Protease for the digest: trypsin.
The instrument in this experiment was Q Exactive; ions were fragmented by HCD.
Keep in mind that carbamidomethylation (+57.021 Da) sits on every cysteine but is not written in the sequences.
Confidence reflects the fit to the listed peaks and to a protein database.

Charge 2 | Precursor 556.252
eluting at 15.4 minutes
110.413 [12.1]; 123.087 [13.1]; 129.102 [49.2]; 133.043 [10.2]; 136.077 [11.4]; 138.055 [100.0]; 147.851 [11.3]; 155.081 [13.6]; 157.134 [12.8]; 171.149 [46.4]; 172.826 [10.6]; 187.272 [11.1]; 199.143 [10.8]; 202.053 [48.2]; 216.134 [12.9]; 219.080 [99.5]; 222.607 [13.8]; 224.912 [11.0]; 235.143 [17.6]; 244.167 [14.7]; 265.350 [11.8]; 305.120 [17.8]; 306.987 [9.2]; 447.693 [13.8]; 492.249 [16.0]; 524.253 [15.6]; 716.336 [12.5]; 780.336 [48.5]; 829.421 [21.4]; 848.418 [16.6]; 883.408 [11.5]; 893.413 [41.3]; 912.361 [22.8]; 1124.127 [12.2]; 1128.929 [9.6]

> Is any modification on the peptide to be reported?
Yes, the peptide has oxidation on M2 and oxidation on M7.

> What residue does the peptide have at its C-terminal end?
The residue is lysine (K).

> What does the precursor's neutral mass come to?
1110.489 Da, the result of (m/z minus 1.00728) times 2.

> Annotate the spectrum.
y2 +PK	244.167
y4 +TM(ox)	492.249
y6 +CQ	780.336
y7 +I	893.413
b2 +AM(ox)	219.080
y1-H2O	129.102
y6-CH4SO	716.336
y7-CH4SO	829.421
b2-CH4SO	155.081
prec-CH4SO++	524.253
Imm-C(cam)	133.043

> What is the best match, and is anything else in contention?
AM(ox)ICQTM(ox)PK 99%

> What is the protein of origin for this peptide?
Uncharacterized protein (PSYICH_LOCUS2983, A0A9P0CMK9), residues 179 to 187.

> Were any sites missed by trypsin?
It has none.

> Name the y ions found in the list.
y2, y4, y6 and y7.

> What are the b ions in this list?
b2.